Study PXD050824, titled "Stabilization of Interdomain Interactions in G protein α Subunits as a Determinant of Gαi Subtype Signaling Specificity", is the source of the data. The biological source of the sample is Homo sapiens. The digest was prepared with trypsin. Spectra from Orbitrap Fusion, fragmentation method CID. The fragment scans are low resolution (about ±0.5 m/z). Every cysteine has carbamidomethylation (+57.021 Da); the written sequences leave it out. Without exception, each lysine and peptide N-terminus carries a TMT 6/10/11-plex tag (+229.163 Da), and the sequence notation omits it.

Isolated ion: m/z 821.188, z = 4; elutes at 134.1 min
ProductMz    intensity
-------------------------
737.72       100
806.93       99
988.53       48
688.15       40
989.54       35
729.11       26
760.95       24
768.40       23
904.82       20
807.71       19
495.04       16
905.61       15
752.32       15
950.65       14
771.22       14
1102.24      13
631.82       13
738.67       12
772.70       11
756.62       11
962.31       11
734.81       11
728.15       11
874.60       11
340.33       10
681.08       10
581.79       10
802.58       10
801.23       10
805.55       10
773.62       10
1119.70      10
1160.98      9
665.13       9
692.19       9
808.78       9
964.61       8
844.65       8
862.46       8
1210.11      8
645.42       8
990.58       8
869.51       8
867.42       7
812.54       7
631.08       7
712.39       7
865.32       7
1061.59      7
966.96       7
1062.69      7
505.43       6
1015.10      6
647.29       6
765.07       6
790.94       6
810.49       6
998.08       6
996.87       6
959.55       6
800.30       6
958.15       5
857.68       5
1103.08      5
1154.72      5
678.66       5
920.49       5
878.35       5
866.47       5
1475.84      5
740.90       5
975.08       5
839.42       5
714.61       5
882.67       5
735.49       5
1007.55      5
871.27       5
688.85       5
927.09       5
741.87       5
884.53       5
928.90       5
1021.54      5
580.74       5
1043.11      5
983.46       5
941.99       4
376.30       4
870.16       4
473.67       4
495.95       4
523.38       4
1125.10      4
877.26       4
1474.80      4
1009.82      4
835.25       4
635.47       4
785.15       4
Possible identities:
#1 IYCQNHDEAIALLEIYEKDEK | 0.99
Formula: C138[13C]12H236N31[15N]3O45S
Calculated monoisotopic mass: 3280.7258 Da
Intensity explained: 22%
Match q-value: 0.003
Protein match: Dynamin-binding protein (DNMBP, Q6XZF7)
Protein positions: 868-888
Residues whose order the peaks leave open: I1-D7, I15-D19
Matched peaks: 376.30 y1 | 505.43 y2 | 665.13 y13^3 | 681.08 b9^2 | 692.19 y7^2 | 737.72 b10^2 | 756.62 y8^2 | 772.70 b11^2 | 869.51 y10^2 | 950.65 b14^2 | 959.55 y4-18 | 988.53 y13-18^2 or y13-17^2 | 1061.59 y14^2